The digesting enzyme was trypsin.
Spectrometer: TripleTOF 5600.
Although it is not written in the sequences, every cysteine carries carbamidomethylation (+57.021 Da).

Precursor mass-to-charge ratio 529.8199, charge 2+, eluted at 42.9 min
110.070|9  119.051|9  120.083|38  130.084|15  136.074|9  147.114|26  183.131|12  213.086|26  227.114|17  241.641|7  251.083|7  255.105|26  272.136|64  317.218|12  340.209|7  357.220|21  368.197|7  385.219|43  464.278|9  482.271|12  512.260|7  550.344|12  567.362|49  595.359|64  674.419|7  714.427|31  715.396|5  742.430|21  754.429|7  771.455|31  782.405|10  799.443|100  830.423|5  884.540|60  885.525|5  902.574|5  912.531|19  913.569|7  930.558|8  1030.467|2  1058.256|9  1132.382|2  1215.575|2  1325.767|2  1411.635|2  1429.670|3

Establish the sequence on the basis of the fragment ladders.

Precursor m/z 529.8199, charge 2+, neutral mass 1057.625 Da.

y ions read from the C-terminal end; the starting point is water plus a proton (19.018):
y1 147.114: +128.096 = K
y3 317.218: +170.104 = a gap (could be A + V, or G + L/I, in either order)
y4 464.278: +147.060 = F
y6 674.419: +210.141 = a gap (could be L/I + P, in either order)
Step from the last y ion to MH+: 384.21 = residues left unassigned

b ions: N-terminus first, starting mass one proton (1.007):
b2 272.136: +271.129 = a gap (could be D + R, in either order)
b3 385.219: +113.083 = L/I
b4 482.271: +97.052 = P
b5 595.359: +113.088 = L/I
b6 742.430: +147.071 = F
b7 799.443: +57.013 = G
b8 912.531: +113.088 = L/I
From: last b ion; to: whole peptide (MH+ - H2O); difference: 128.09 = K

Reading, N- to C-terminus: [271.129]LPLFGLK (unresolved stretches are given as masses). Any L could be I.

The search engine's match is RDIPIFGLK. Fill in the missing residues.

RD accounts for the 271.129 gap (calc. 271.128).
The peptide's calculated mass is 1057.628 Da.

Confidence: 99%
Annotation: {"y1": 147.114, "y3": 317.218, "y4": 464.278, "y6": 674.419, "b2": 272.136, "b3": 385.219, "b4": 482.271, "b4^2": 241.641, "b5": 595.359, "b6": 742.430, "b7": 799.443, "b8": 912.531, "y1-NH3": 130.084, "y8-H2O": 884.540, "y8-NH3": 885.525, "b2-NH3": 255.105, "b3-NH3": 368.197, "b7-NH3": 782.405, "a3": 357.220, "a5": 567.362, "a6": 714.427, "a7": 771.455, "F immonium": 120.083}